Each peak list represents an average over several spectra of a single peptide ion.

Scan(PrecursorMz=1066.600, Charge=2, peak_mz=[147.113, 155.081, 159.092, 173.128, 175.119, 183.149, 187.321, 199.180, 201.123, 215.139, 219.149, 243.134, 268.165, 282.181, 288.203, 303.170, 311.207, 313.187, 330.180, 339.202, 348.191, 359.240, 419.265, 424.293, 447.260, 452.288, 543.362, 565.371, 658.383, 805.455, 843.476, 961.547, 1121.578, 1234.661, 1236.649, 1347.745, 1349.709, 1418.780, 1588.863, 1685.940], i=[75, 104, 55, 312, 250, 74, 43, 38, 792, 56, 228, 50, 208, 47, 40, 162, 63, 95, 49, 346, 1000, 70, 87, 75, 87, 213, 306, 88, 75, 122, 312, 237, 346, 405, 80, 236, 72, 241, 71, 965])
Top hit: TVFVPGLAILC[Carbamidomethyl]GVFDALAIR
Match confidence: very strong
Mods: carbamidomethylation on C11 | Monoisotopic mass: 2131.1864 Da | Bond coverage: 14 of 19 | Protein: Exopolyphosphatase (ppx, P0AFL6) | Location: 269-288 | Species: Escherichia coli
Fragment assignments:
175.119	y1 +R
288.203	y2 +I
359.240	y3 +A
543.362	y5 +AL
658.383	y6 +D
805.455	y7 +F
961.547	y9 +GV
1121.578	y10 +C[Carbamidomethyl]
1234.661	y11 +L
1347.745	y12 +I
1418.780	y13 +A
1685.940	y16 +PGL
843.476	y16++
201.123	b2 +TV
348.191	b3 +F
447.260	b4 +V
330.180	b3-H2O
173.128	a2
419.265	a4
155.081	PG internal
268.165	PGL internal
339.202	PGLA internal
452.288	PGLAI internal
565.371	PGLAIL internal

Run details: Taxonomy: Escherichia coli. The spectra were recorded with HCD fragmentation.